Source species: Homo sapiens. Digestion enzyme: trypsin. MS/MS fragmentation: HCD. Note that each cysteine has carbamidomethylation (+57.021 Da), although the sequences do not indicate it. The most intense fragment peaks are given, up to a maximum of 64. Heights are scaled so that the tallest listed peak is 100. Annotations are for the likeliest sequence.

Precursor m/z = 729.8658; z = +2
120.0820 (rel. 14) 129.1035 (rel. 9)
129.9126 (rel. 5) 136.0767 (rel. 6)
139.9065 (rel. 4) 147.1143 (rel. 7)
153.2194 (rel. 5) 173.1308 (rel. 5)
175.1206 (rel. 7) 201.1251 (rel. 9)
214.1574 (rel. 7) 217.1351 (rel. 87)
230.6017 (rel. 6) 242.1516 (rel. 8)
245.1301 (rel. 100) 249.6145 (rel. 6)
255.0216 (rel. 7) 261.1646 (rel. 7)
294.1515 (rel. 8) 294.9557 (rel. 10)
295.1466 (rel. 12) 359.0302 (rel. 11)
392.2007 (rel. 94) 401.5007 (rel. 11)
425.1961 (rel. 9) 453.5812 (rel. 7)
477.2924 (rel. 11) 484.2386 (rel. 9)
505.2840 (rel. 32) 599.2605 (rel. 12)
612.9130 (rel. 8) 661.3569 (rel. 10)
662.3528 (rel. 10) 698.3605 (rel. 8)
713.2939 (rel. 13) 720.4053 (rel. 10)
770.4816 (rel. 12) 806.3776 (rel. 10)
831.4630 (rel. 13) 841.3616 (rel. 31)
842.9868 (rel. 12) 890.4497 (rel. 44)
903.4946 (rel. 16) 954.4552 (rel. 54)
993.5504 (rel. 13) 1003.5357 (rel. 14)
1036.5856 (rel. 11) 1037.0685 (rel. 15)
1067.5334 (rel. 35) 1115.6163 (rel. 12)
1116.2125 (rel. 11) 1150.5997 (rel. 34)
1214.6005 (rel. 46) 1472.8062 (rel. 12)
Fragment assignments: y1 147.1143, y2 294.1515, y3 425.1961, y5 599.2605, y6 713.2939, y7 841.3616, y8 954.4552, y9 1067.5334, y10 1214.6005, b2 245.1301, b3 392.2007, b4 505.2840, y1-H2O 129.1035, y8-CH4SO 890.4497, y9-CH4SO 1003.5357, y10-CH4SO 1150.5997, a2 217.1351, a4 477.2924, int LQ-CO 214.1574, int LQ 242.1516, int FL 261.1646, int FF 295.1466, Imm-F 120.0820
Proposed sequence: PFFLLQNSSMM[Oxidation]K (highly likely); or PFFLLQNSSM[Oxidation]MK (less likely)
The site of the modification is ambiguous.
Chemical formula: C66H103N15O18S2
Theoretical neutral mass: 1457.7047 Da
Error: +8.5 ppm
Share of listed intensity explained: 70%
From protein: Two pore channel protein 2 (TPCN2, Q8NHX9)
Protein's organism: Homo sapiens
Measured neutral mass: 1457.717 Da
Order not shown by the fragments: P1-F2